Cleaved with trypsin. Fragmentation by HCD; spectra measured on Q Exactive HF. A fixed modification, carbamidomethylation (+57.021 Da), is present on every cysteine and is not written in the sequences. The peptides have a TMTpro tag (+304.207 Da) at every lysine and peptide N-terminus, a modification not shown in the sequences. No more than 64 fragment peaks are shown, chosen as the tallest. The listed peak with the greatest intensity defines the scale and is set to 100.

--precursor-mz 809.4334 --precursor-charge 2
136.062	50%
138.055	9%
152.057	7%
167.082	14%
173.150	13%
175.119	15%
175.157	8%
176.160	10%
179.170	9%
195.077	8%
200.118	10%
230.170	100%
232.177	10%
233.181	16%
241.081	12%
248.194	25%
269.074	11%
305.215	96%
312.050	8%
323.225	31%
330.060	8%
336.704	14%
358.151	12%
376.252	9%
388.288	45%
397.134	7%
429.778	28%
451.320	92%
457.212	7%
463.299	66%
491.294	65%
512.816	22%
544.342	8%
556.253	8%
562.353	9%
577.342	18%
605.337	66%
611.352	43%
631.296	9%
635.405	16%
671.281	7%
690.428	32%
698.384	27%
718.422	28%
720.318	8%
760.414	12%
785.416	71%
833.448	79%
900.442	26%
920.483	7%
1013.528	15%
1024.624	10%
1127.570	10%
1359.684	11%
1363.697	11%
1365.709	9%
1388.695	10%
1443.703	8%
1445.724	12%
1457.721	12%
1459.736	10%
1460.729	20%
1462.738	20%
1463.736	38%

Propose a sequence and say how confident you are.
WNIDSSCK (0.99)

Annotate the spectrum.
305.215: cleaved tag
451.320: y1
463.299: a1
491.294: b1
577.342: a2
605.337: b2
611.352: y2
690.428: a3
698.384: y3
718.422: b3
785.416: y4
833.448: b4
900.442: y5
920.483: b5
1013.528: y6
1127.570: y7

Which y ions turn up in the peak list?
y1, y2, y3, y4, y5, y6 and y7.

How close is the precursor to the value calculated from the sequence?
Calculated m/z: 809.4312; error: +2.8 ppm.

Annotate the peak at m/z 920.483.
m/z 920.483: b5, the first 5 residues (WNIDS), charge 1+.